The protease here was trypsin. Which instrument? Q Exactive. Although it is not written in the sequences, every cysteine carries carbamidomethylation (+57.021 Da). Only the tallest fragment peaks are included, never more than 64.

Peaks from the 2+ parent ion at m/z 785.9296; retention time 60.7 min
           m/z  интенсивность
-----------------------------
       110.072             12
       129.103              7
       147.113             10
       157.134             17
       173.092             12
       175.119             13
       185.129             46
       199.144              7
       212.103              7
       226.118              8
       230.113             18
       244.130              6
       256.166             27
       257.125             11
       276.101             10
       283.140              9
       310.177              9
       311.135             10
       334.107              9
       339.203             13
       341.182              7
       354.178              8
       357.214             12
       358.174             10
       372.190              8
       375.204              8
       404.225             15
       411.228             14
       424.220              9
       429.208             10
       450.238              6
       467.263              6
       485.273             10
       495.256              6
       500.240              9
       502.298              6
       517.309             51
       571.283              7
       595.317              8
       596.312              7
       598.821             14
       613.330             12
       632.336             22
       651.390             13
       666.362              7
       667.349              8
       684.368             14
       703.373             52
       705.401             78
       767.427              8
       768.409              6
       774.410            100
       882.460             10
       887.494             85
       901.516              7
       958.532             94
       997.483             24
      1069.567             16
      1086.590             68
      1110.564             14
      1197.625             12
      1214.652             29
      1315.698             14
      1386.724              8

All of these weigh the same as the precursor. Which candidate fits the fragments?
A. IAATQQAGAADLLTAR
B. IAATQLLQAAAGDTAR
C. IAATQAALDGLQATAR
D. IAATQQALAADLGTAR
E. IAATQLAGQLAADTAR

It's D: IAATQQALAADLGTAR. The counts of b and y ions that match are 13 for A, 9 for B, 9 for C, 18 for D and 9 for E.

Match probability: 0.99
Fragment matches:
y8+	774.41
y10+	958.53
y9+	887.49
y11+	1086.59
y7+	703.37
y5+	517.31
b2+	185.13
y12+	1214.65
b3+	256.17
y6+	632.34
int TQ	230.11
a2+	157.13
y11-NH3+	1069.57
y4+	404.23
y13+	1315.70
b7+	684.37
y12-H2O++	598.82
y1+	175.12
b4-H2O+	339.20
b6+	613.33
int AT	173.09
b4+	357.21
y12-NH3+	1197.63
int QQ	257.13
int ATQQ	429.21
b5+	485.27
int TQQ	358.17
y14+	1386.72
int AAT-H2O	226.12
int AATQ	372.19
b6-H2O+	595.32
int TQ-H2O	212.10
b7-H2O+	666.36
int AAT	244.13
b5-H2O+	467.26